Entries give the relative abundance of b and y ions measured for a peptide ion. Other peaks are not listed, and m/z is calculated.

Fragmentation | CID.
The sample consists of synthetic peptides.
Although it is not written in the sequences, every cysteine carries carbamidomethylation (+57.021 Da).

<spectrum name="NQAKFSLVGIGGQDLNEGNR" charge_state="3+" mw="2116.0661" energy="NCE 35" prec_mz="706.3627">
<ms2>
<peak mz="243.1088" ab="2" ion="b2"/>
<peak mz="289.1619" ab="4" ion="y2"/>
<peak mz="314.1459" ab="2" ion="b3"/>
<peak mz="338.6743" ab="1" ion="b6²⁺"/>
<peak mz="346.1833" ab="16" ion="y3"/>
<peak mz="395.2163" ab="2" ion="b7²⁺"/>
<peak mz="409.1936" ab="1" ion="y7²⁺"/>
<peak mz="442.2408" ab="5" ion="b4"/>
<peak mz="444.7505" ab="4" ion="b8²⁺"/>
<peak mz="473.2613" ab="5" ion="b9²⁺"/>
<peak mz="475.2259" ab="16" ion="y4"/>
<peak mz="501.7336" ab="7" ion="y9²⁺"/>
<peak mz="529.8033" ab="28" ion="b10²⁺"/>
<peak mz="558.3140" ab="9" ion="b11²⁺"/>
<peak mz="586.7864" ab="16" ion="y11²⁺"/>
<peak mz="589.3093" ab="29" ion="b5"/>
<peak mz="615.2971" ab="34" ion="y12²⁺"/>
<peak mz="650.8541" ab="10" ion="b13²⁺"/>
<peak mz="664.8313" ab="13" ion="y13²⁺"/>
<peak mz="676.3413" ab="5" ion="b6"/>
<peak mz="702.3529" ab="1" ion="y6"/>
<peak mz="721.3734" ab="5" ion="y14²⁺"/>
<peak mz="764.8893" ab="15" ion="y15²⁺"/>
<peak mz="789.4254" ab="6" ion="b7"/>
<peak mz="817.3799" ab="29" ion="y7"/>
<peak mz="821.9310" ab="10" ion="b16²⁺"/>
<peak mz="838.4235" ab="16" ion="y16²⁺"/>
<peak mz="886.4523" ab="15" ion="b17²⁺"/>
<peak mz="888.4938" ab="100" ion="b8"/>
<peak mz="902.4710" ab="2" ion="y17²⁺"/>
<peak mz="914.9630" ab="3" ion="b18²⁺"/>
<peak mz="937.9896" ab="7" ion="y18²⁺"/>
<peak mz="945.5153" ab="36" ion="b9"/>
<peak mz="971.9845" ab="7" ion="b19²⁺"/>
<peak mz="1002.4599" ab="21" ion="y9"/>
<peak mz="1058.5994" ab="6" ion="b10"/>
<peak mz="1059.4813" ab="39" ion="y10"/>
<peak mz="1115.6207" ab="2" ion="b11"/>
<peak mz="1172.6422" ab="3" ion="b12"/>
<peak mz="1229.5869" ab="3" ion="y12"/>
</ms2>
</spectrum>

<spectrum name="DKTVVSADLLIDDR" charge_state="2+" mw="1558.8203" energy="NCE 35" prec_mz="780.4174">
<ms2>
<peak mz="244.1292" ab="6" ion="b2"/>
<peak mz="290.1459" ab="17" ion="y2"/>
<peak mz="345.1768" ab="6" ion="b3"/>
<peak mz="405.1729" ab="8" ion="y3"/>
<peak mz="408.7085" ab="2" ion="b8²⁺"/>
<peak mz="430.2296" ab="1" ion="y7²⁺"/>
<peak mz="444.2453" ab="11" ion="b4"/>
<peak mz="518.2569" ab="12" ion="y4"/>
<peak mz="543.3137" ab="14" ion="b5"/>
<peak mz="630.3457" ab="6" ion="b6"/>
<peak mz="631.3409" ab="15" ion="y5"/>
<peak mz="701.3828" ab="7" ion="b7"/>
<peak mz="722.9039" ab="24" ion="y13²⁺"/>
<peak mz="744.4250" ab="27" ion="y6"/>
<peak mz="816.4098" ab="10" ion="b8"/>
<peak mz="859.4520" ab="24" ion="y7"/>
<peak mz="929.4938" ab="5" ion="b9"/>
<peak mz="930.4891" ab="29" ion="y8"/>
<peak mz="1017.5211" ab="100" ion="y9"/>
<peak mz="1042.5779" ab="9" ion="b10"/>
<peak mz="1116.5895" ab="71" ion="y10"/>
<peak mz="1155.6620" ab="9" ion="b11"/>
<peak mz="1215.6580" ab="26" ion="y11"/>
<peak mz="1270.6890" ab="16" ion="b12"/>
<peak mz="1316.7056" ab="28" ion="y12"/>
<peak mz="1385.7158" ab="5" ion="b13"/>
</ms2>
</spectrum>

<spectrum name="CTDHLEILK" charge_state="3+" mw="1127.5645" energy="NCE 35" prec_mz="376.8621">
<ms2>
<peak mz="147.1128" ab="24" ion="y1"/>
<peak mz="257.5894" ab="24" ion="b4²⁺"/>
<peak mz="260.1969" ab="18" ion="y2"/>
<peak mz="262.0856" ab="9" ion="b2"/>
<peak mz="308.2074" ab="35" ion="y5²⁺"/>
<peak mz="314.1314" ab="15" ion="b5²⁺"/>
<peak mz="434.2504" ab="100" ion="y7²⁺"/>
<peak mz="435.1947" ab="15" ion="b7²⁺"/>
<peak mz="484.7742" ab="44" ion="y8²⁺"/>
<peak mz="491.7368" ab="18" ion="b8²⁺"/>
<peak mz="502.3235" ab="50" ion="y4"/>
<peak mz="514.1714" ab="41" ion="b4"/>
<peak mz="615.4076" ab="24" ion="y5"/>
<peak mz="756.2981" ab="12" ion="b6"/>
<peak mz="869.3822" ab="24" ion="b7"/>
</ms2>
</spectrum>

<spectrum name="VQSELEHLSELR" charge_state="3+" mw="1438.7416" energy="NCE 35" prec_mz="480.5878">
<ms2>
<peak mz="228.1343" ab="9" ion="b2"/>
<peak mz="288.2030" ab="4" ion="y2"/>
<peak mz="377.7140" ab="1" ion="y6²⁺"/>
<peak mz="468.7429" ab="13" ion="b8²⁺"/>
<peak mz="498.7773" ab="2" ion="y8²⁺"/>
<peak mz="504.2776" ab="3" ion="y4"/>
<peak mz="563.2986" ab="4" ion="y9²⁺"/>
<peak mz="606.8146" ab="100" ion="y10²⁺"/>
<peak mz="617.3617" ab="2" ion="y5"/>
<peak mz="670.8439" ab="9" ion="y11²⁺"/>
</ms2>
</spectrum>

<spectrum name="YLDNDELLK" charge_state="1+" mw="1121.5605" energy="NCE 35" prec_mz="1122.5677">
<ms2>
<peak mz="373.2809" ab="9" ion="y3"/>
<peak mz="392.1816" ab="6" ion="b3"/>
<peak mz="502.3235" ab="31" ion="y4"/>
<peak mz="506.2245" ab="12" ion="b4"/>
<peak mz="617.3505" ab="17" ion="y5"/>
<peak mz="621.2515" ab="20" ion="b5"/>
<peak mz="731.3934" ab="100" ion="y6"/>
<peak mz="750.2941" ab="25" ion="b6"/>
<peak mz="846.4203" ab="99" ion="y7"/>
<peak mz="863.3781" ab="36" ion="b7"/>
<peak mz="959.5044" ab="25" ion="y8"/>
<peak mz="976.4622" ab="22" ion="b8"/>
</ms2>
</spectrum>

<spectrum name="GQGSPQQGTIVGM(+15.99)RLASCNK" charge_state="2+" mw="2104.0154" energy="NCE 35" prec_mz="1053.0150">
<ms2>
<peak mz="508.2184" ab="20" ion="y4"/>
<peak mz="848.4407" ab="30" ion="y7"/>
<peak mz="888.4482" ab="100" ion="y16²⁺"/>
<peak mz="931.9642" ab="20" ion="y17²⁺"/>
<peak mz="960.4749" ab="50" ion="y18²⁺"/>
<peak mz="979.9622" ab="10" ion="b19²⁺"/>
<peak mz="995.4761" ab="20" ion="y8"/>
<peak mz="1024.5043" ab="10" ion="y19²⁺"/>
<peak mz="1151.5659" ab="40" ion="y10"/>
<peak mz="1365.6978" ab="10" ion="y12"/>
<peak mz="1422.7192" ab="20" ion="y13"/>
<peak mz="1597.8115" ab="10" ion="b16"/>
</ms2>
</spectrum>